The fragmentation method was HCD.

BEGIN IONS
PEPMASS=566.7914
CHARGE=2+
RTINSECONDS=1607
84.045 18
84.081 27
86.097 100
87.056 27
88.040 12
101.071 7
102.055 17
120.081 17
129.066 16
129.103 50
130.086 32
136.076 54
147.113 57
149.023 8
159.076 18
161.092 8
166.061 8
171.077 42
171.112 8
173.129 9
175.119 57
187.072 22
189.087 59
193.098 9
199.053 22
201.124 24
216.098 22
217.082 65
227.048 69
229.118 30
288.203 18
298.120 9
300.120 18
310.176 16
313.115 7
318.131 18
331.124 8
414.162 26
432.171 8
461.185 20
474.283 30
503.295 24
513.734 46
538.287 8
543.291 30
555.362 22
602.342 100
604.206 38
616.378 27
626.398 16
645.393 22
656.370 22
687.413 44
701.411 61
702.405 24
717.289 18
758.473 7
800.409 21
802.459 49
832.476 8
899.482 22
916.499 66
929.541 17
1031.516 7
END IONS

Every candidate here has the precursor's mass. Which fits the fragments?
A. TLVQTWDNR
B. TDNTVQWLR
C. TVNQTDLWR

B, peptide TDNTVQWLR.

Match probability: 99%
Assignments: 86.097 L/I immonium; 602.342 y4; 916.499 y7; 217.082 b2; 701.411 y5; 189.087 a2; 175.119 y1; 802.459 y6; 474.283 y3; 87.056 N immonium; 414.162 b4-H2O; 899.482 y7-NH3; 84.045 Q-NH3 immonium; 288.203 y2; 88.040 D immonium; 432.171 b4; 331.124 b3; 101.071 Q immonium; 313.115 b3-H2O; 1031.516 y8